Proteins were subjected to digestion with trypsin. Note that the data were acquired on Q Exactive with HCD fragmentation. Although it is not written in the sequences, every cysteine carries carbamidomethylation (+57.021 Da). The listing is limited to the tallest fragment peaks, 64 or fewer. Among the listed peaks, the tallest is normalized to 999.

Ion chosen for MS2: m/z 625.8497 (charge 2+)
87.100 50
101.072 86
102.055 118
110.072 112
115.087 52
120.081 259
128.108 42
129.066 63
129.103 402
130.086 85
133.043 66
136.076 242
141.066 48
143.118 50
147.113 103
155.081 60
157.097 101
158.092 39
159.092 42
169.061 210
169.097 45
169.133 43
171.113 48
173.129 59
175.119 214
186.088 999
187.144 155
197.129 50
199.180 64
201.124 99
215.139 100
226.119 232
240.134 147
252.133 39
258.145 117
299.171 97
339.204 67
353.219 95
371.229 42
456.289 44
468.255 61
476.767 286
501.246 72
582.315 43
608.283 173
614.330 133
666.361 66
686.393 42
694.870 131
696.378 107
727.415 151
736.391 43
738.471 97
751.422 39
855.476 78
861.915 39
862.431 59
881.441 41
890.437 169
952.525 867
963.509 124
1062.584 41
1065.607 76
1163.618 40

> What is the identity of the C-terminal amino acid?
R, arginine.

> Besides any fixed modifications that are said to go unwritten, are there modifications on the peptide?
None to report.

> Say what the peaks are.
y1 +R: 175.12
y3 +YY: 501.25
y4 +L: 614.33
y5 +I: 727.42
y6 +Q: 855.48
y7 +P: 952.53
y7^2: 476.77
y8 +I: 1065.61
b2 +GQ: 186.09
b3 +I: 299.17
y7-NH3^2: 468.26
b2-NH3: 169.06
a2: 158.09
internal PQ: 226.12
internal QIP: 339.20
immonium Q: 101.07
immonium Y: 136.08

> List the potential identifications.
GQIPQILYYR [high, 99%]

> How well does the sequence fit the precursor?
Calculation gives m/z 625.8482, hence an error of +2.3 ppm.

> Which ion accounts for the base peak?
Ion b2 is the peak at m/z 186.088: the first 2 residues (GQ), charge 1+.